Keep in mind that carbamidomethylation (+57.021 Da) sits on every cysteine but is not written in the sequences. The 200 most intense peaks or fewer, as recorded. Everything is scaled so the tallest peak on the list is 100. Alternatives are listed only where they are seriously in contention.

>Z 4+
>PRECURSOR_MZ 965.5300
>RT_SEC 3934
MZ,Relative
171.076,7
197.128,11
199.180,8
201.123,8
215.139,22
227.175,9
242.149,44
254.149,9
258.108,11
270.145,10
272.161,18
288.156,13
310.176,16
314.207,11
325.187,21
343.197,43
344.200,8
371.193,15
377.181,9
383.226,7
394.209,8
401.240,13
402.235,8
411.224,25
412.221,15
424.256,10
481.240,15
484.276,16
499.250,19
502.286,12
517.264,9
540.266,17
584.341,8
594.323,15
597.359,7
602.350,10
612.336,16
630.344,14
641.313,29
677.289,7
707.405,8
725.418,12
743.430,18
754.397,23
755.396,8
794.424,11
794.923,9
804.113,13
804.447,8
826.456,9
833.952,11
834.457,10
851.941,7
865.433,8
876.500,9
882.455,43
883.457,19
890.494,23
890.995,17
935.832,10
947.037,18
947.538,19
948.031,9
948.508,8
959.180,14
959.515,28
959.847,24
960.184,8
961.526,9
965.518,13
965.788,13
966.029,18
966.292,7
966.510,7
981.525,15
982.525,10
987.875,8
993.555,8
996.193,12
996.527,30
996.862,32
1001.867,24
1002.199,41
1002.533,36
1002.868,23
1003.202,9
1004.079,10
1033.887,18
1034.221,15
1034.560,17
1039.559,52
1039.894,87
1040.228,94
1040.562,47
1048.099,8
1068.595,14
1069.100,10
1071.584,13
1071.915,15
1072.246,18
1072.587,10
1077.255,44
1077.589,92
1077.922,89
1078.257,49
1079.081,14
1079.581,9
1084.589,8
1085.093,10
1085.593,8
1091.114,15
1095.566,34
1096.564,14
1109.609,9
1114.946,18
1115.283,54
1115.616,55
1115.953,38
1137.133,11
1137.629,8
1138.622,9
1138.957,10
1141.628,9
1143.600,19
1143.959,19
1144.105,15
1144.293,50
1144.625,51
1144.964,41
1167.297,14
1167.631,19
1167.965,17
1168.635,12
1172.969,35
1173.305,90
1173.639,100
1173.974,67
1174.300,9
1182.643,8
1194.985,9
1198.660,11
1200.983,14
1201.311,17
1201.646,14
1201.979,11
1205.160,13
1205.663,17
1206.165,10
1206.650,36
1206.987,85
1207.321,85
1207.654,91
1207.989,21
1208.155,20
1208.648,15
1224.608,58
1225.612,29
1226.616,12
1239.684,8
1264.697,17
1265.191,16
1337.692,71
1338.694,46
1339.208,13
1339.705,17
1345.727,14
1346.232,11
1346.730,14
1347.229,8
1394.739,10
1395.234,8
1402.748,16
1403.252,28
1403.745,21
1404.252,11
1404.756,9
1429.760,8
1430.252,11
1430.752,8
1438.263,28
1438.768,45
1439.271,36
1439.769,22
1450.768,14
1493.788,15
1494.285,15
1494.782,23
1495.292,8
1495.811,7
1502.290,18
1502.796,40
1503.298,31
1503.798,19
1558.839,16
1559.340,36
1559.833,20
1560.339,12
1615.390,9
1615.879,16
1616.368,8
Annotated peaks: 310.176 y2 +YK, 411.224 y3 +T, 540.266 y4 +E, 641.313 y5 +T, 754.397 y6 +L, 882.455 y7 +Q, 981.525 y8 +V, 1095.566 y9 +N, 1224.608 y10 +E, 1337.692 y11 +I, 1450.768 y12 +L, 794.424 y13++ +H, 1079.081 y18++, 1143.600 y19++ +E, 1345.727 y22++ +YIK, 1402.748 y23++ +N, 1438.263 y24++ +A, 959.180 y24+++, 1502.290 y25++ +Q, 1001.867 y25+++, 1558.839 y26++ +L, 1039.559 y26+++, 1615.390 y27++ +L, 1077.255 y27+++, 1114.946 y28+++ +L, 1143.959 y29+++ +S, 1172.969 y30+++ +S, 1206.650 y31+++ +T, 242.149 b3 +AGI, 343.197 b4 +T, 517.264 b6 +SS, 630.344 b7 +L, 743.430 b8 +L, 1205.160 b22++, 865.433 y7-NH3, 948.508 y16-H2O++, 1429.760 y24-NH3++, 1493.788 y25-NH3++, 325.187 b4-H2O, 412.221 b5-H2O, 499.250 b6-H2O, 612.336 b7-H2O, 725.418 b8-H2O, 602.350 a7, 197.128 int. IT-H2O, 199.180 int. LL-CO, 201.123 int. SL, 215.139 int. IT, 227.175 int. LL, 254.149 int. GIT-H2O, 270.145 int. SSL-H2O, 272.161 int. GIT, 288.156 int. SSL, 314.207 int. SLL, 401.240 int. SSLL, 344.200 b4 13C, 755.396 y6 13C, 794.923 y13++ 13C, 883.457 y7 13C, 959.515 y24+++ 13C, 959.847 y24+++ 13C2, 960.184 y24+++ 13C3, 982.525 y8 13C, 1002.199 y25+++ 13C, 1002.533 y25+++ 13C2, 1002.868 y25+++ 13C3, 1039.894 y26+++ 13C, 1040.228 y26+++ 13C2, 1040.562 y26+++ 13C3, 1077.589 y27+++ 13C, 1077.922 y27+++ 13C2, 1078.257 y27+++ 13C3, 1079.581 y18++ 13C, 1096.564 y9 13C, 1115.283 y28+++ 13C, 1115.616 y28+++ 13C2, 1115.953 y28+++ 13C3, 1144.105 y19++ 13C, 1144.293 y29+++ 13C, 1144.625 y29+++ 13C2, 1144.964 y29+++ 13C3, 1173.305 y30+++ 13C, 1173.639 y30+++ 13C2, 1173.974 y30+++ 13C3, 1205.663 b22++ 13C, 1206.165 b22++ 13C2, 1206.987 y31+++ 13C, 1207.321 y31+++ 13C2, 1207.654 y31+++ 13C3, 1225.612 y10 13C, 1226.616 y10 13C2, 1338.694 y11 13C, 1339.705 y11 13C2, 1346.232 y22++ 13C, 1346.730 y22++ 13C2, 1347.229 y22++ 13C3, 1403.252 y23++ 13C, 1403.745 y23++ 13C2, 1404.252 y23++ 13C3, 1430.252 y24-NH3++ 13C, 1430.752 y24-NH3++ 13C2, 1438.768 y24++ 13C, 1439.271 y24++ 13C2, 1439.769 y24++ 13C3, 1494.285 y25-NH3++ 13C, 1494.782 y25-NH3++ 13C2, 1495.292 y25-NH3++ 13C3, 1502.796 y25++ 13C, 1503.298 y25++ 13C2, 1503.798 y25++ 13C3, 1559.340 y26++ 13C, 1559.833 y26++ 13C2, 1560.339 y26++ 13C3, 1615.879 y27++ 13C, 1616.368 y27++ 13C2
Rank 1: AGITSSLLLQANYIKESRIVNHLIENVQLTETYK (firm)
Mods: none
Molecular formula: C172H284N46O54
Monoisotopic mass: 3858.0891 Da
Error: +0.5 ppm
Matched intensity: 76%
Backbone bonds with an ion: 24 of 33
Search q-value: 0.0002
Measured neutral mass: 3858.091 Da

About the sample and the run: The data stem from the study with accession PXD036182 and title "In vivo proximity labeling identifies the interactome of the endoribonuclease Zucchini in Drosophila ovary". The analysed material came from Drosophila melanogaster. The sample: material: ovary; extract: streptavidin-enriched biotinylated peptides. Enzymatic digestion was performed using trypsin. Fragment spectra were generated by HCD and measured on Orbitrap Eclipse.